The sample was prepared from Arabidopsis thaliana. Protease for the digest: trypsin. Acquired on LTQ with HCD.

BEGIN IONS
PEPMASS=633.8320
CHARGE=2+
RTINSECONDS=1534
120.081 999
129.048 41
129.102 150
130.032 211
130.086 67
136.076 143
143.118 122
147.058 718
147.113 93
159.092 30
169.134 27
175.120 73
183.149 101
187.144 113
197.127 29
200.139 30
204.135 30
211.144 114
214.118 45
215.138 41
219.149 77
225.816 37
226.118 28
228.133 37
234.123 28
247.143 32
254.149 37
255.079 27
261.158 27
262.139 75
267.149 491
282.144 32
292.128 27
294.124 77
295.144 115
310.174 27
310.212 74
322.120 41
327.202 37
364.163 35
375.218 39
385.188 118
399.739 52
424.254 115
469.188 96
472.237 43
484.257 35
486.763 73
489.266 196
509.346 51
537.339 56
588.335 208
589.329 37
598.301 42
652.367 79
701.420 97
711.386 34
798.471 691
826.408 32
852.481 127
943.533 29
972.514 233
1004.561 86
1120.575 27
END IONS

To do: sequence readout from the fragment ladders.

For precursor m/z 633.8320 and charge 2+: neutral mass 1265.649 Da.

Beginning at water plus a proton (19.018), read the y ions from the C-terminus:
y1 147.113: +128.095 = K
y2 262.139: +115.026 = D
y4 489.266: +227.127 = perhaps A + R, or L/I + N, or Q + V (order unknown)
y5 588.335: +99.069 = V
y6 701.420: +113.085 = L/I
y7 798.471: +97.051 = P
y? 972.514: +174.043 = a gap that this step does not resolve
How far from the last y ion to MH+? 294.14 = a mass that would fit F + F

b ladder (N-terminus first), start = proton (1.007):
b2 295.144: +294.137 = a mass that would fit F + F
b? 469.188: +174.044 = a gap that this step does not resolve

These singly charged ions give only part of the sequence: [294.137][174.044]PLV[227.127]DK. Each L may be isoleucine.

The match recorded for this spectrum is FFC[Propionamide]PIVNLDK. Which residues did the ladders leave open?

294.137 = FF (calculated 294.137)
174.044 = C[Propionamide] (calculated 174.046)
227.127 = NL (calculated 227.127)
Calculated mass 1265.648 Da; observed 1265.649 Da.

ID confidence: probable
Peak annotations: 120.081: immonium F; 129.102: y1-H2O; 130.086: y1-NH3; 147.113: y1; 183.149: int(PI-CO); 200.139: int(NL-CO); 211.144: int(PI); 214.118: int(VN); 228.133: int(NL); 262.139: y2; 267.149: a2; 294.124: int(FC[Propionamide]-CO); 295.144: b2; 310.212: int(PIV); 322.120: int(FC[Propionamide]); 327.202: int(IVN); 385.188: int(C[Propionamide]PI); 399.739: y7²⁺; 424.254: int(PIVN); 469.188: b3; 472.237: y4-NH3; 484.257: int(C[Propionamide]PIV); 486.763: y8²⁺; 489.266: y4; 537.339: int(PIVNL); 588.335: y5; 652.367: int(PIVNLD); 701.420: y6; 798.471: y7; 972.514: y8